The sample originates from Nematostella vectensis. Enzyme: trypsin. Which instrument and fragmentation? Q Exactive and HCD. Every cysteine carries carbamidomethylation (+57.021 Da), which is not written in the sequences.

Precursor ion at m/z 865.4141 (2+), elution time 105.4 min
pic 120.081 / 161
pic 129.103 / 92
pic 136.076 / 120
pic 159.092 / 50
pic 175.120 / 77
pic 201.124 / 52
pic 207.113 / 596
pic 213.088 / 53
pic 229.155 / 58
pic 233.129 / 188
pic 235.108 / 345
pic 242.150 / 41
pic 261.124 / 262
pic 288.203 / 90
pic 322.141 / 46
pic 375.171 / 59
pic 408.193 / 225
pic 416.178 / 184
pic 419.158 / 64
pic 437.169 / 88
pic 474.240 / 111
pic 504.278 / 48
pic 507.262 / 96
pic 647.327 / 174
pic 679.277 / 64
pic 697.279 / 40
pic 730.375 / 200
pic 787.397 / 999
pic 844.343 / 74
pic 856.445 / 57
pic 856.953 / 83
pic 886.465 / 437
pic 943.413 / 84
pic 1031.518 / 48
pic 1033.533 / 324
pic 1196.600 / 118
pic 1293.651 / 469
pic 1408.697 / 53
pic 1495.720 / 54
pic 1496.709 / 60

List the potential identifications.
1. SFSDPYFVGPESELR (99%)

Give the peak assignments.
  175.120 y1
  288.203 y2
  504.278 y4
  730.375 y6
  787.397 y7
  886.465 y8
  1033.533 y9
  1196.600 y10
  1293.651 y11
  647.327 y11^2
  1495.720 y13
  235.108 b2
  322.141 b3
  437.169 b4
  697.279 b6
  943.413 b8
  419.158 b4-18
  679.277 b6-18
  207.113 a2
  213.088 internal DP
  233.129 internal PY-28
  261.124 internal PY
  408.193 internal PYF
  507.262 internal PYFV
  120.081 imm(F)
  136.076 imm(Y)

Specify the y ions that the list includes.
y1, y2, y4, y6, y7, y8, y9, y10, y11 and y13.

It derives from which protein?
Uncharacterized protein (NEMVEDRAFT_v1g245862, A7SKF1), residues 137 to 151.

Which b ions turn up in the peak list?
b2, b3, b4, b6 and b8.

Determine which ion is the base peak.
What appears at m/z 787.397 is y7, namely the last 7 residues (GPESELR), charge 1+.